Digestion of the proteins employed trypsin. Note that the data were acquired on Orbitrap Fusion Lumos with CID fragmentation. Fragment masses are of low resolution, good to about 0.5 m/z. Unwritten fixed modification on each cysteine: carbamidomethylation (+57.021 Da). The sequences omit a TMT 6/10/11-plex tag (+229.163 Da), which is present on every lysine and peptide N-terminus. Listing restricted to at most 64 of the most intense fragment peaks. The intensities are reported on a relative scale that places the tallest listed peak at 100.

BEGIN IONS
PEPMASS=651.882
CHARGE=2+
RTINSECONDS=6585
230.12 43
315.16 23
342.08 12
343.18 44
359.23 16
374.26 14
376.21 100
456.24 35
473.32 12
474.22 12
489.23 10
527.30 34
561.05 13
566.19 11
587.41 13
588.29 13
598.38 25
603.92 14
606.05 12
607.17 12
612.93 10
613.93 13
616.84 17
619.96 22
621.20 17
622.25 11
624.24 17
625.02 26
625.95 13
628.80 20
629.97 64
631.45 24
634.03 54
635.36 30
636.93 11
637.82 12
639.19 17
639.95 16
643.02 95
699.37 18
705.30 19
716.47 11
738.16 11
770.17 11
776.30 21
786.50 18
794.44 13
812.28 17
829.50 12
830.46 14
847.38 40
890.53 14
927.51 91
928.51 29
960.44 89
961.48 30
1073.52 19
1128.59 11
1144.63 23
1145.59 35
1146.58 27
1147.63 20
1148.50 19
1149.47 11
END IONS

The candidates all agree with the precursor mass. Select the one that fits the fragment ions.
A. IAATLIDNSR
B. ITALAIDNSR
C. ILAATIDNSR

Answer: C
b and y ions matched to peaks: 9 for A, 9 for B and 14 for C.

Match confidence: confident
Assigned peaks:
mz,ion
315.16,a1
343.18,b1
376.21,y3
456.24,b2
527.30,b3
598.38,b4
643.02,prec-18^2
699.37,b5
705.30,y6
776.30,y7
794.44,b6-18
847.38,y8
927.51,b7
928.51,b7 M+1
960.44,y9
961.48,y9 M+1
1128.59,b9